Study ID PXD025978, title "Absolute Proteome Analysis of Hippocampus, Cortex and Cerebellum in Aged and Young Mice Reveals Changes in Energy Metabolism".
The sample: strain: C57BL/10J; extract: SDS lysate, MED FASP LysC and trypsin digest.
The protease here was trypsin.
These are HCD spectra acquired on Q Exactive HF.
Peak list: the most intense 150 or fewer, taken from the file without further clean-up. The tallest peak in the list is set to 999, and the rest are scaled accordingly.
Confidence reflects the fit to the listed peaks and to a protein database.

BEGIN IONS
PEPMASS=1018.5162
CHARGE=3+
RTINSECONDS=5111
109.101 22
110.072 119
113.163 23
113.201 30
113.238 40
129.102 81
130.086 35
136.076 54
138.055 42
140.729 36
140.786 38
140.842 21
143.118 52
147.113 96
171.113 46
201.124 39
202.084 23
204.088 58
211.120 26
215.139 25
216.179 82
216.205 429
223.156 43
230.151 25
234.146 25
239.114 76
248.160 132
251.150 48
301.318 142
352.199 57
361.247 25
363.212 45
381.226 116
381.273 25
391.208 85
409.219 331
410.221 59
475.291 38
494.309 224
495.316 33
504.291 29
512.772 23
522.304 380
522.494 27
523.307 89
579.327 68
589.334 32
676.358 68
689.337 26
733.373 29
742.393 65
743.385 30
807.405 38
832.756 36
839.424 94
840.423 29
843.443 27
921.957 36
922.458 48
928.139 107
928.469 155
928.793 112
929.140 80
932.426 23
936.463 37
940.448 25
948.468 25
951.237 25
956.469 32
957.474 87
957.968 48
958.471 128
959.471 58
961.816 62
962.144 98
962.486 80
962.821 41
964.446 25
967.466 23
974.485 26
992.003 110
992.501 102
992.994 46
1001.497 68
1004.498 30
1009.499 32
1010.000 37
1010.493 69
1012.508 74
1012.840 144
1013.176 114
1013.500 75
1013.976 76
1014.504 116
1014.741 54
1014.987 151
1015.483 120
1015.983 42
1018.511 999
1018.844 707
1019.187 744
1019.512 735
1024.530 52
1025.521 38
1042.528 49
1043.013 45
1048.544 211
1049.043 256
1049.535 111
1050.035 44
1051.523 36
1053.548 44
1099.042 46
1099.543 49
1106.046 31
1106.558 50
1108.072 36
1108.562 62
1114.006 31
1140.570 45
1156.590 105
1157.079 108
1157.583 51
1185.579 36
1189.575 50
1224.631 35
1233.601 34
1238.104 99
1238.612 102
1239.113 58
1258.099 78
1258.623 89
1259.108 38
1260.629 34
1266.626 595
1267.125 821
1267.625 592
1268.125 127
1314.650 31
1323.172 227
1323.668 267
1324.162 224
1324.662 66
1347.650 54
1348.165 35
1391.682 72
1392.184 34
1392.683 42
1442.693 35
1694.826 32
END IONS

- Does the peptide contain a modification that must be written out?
  None.

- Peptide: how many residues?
  The peptide has 28 residues.

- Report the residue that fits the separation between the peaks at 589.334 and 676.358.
  Between the peaks lies a gap of 87.024, matching serine (S), for which the residue mass is 87.032.

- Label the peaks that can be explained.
  147.113 y(1) +K | 248.160 y(2) +T | 361.247 y(3) +I | 475.291 y(4) +N | 589.334 y(5) +N | 676.358 y(6) +S | 839.424 y(7) +Y | 1053.548 y(9) +TL | 1140.570 y(10) +S | 992.003 y(18)^2 | 1048.544 y(19)^2 +L | 1106.046 y(20)^2 +D | 1156.590 y(21)^2 +T | 1238.104 y(22)^2 +Y | 1266.626 y(23)^2 +G | 1323.172 y(24)^2 +I | 1391.682 y(25)^2 +H | 928.139 y(25)^3 | 961.816 y(26)^3 +T | 171.113 b(2) +GI | 409.219 b(4) +TH | 522.304 b(5) +I | 579.327 b(6) +G | 742.393 b(7) +Y | 843.443 b(8) +T | 958.471 b(9) +D | 807.405 b(15)^2 | 921.957 b(17)^2 +TQ | 957.474 b(18)^2 +A | 1051.523 b(20)^2 +ST | 1108.072 b(21)^2 +L | 1189.575 b(22)^2 +Y | 129.102 y(1)-H2O | 130.086 y(1)-NH3 | 230.151 y(2)-H2O | 1258.099 y(23)-NH3^2 | 1314.650 y(24)-NH3^2 | 391.208 b(4)-H2O | 504.291 b(5)-H2O | 940.448 b(9)-H2O | 948.468 b(18)-H2O^2 | 1042.528 b(20)-H2O^2 | 1043.013 b(20)-NH3^2 | 1099.042 b(21)-H2O^2 | 143.118 a(2) | 381.226 a(4) | 494.309 a(5) | 1012.508 precursor-H2O^3 | 1018.511 precursor^3 | 202.084 internal SN | 211.120 internal TH-CO | 215.139 internal IT | 223.156 internal HI-CO | 239.114 internal TH | 251.150 internal HI | 352.199 internal ITH | 110.072 H immonium | 136.076 Y immonium | 410.221 b(4)+i | 495.316 a(5)+i | 523.307 b(5)+i | 840.423 y(7)+i | 922.458 b(17)^2+i | 928.469 y(25)^3+i | 957.968 b(18)^2+i | 959.471 b(9)+i | 962.144 y(26)^3+i | 962.486 y(26)^3+2i | 962.821 y(26)^3+3i | 992.501 y(18)^2+i | 992.994 y(18)^2+2i | 1012.840 precursor-H2O^3+i | 1013.176 precursor-H2O^3+2i | 1018.844 precursor^3+i | 1019.187 precursor^3+2i | 1049.043 y(19)^2+i | 1099.543 b(21)-H2O^2+i | 1238.612 y(22)^2+i | 1239.113 y(22)^2+2i | 1267.125 y(23)^2+i | 1267.625 y(23)^2+2i | 1268.125 y(23)^2+3i | 1323.668 y(24)^2+i | 1324.162 y(24)^2+2i | 1324.662 y(24)^2+3i | 1392.184 y(25)^2+i | 1392.683 y(25)^2+2i

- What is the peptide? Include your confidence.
  GITHIGYTDLPSRMATQASTLYSNNITK (0.99)